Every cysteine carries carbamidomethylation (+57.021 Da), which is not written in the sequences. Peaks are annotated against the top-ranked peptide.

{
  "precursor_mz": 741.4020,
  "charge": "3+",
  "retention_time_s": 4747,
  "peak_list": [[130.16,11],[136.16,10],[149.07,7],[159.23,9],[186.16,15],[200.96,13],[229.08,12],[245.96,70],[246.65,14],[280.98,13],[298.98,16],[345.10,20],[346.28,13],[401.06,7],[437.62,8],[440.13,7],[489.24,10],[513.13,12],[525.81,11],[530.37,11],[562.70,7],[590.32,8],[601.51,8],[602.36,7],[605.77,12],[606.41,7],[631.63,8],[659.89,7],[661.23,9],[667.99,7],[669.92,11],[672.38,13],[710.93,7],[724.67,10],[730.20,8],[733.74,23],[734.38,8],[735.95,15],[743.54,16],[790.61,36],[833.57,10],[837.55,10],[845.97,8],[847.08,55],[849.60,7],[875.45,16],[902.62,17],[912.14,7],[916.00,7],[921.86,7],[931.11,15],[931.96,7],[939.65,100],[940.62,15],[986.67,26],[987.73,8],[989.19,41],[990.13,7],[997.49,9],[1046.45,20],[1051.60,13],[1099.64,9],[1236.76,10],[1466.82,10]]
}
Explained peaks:
530.37  y5
601.51  y6 +A
672.38  y7 +A
743.54  y8 +A
1099.64  y11 +LGW
1466.82  y14 +ETH
733.74  y14^2
790.61  y15^2 +L
939.65  y18^2 +GQI
989.19  y19^2 +V
659.89  y19^3
1046.45  y20^2 +N
245.96  b2 +MN
345.10  b3 +V
562.70  b10^2
875.45  b17^2
130.16  y1-NH3
229.08  b2-NH3
847.08  y16^2 or b16^2
986.67  y10 or b9
1236.76  y12 or b11
159.23  imm(W)
Potential peptides:
#1 MNVGQILETHLGWAAAGLGRK (almost certain)
Monoisotopic mass: 2221.1790 Da | Intensity explained: 56% | Organism: Methylorubrum extorquens | Measured neutral mass: 2221.184 Da | Order not fixed by the main ion series: G4-I6, E8-H10, L11-W13, L18-K21

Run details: Sample source (organism): Methylorubrum extorquens PA1. Experimental condition: strain: PA1; material: bacterial cells. enzyme=trypsin. Fragmentation by HCD; spectra measured on Orbitrap Fusion. Low-resolution MS/MS; allow 0.5 m/z on fragment masses.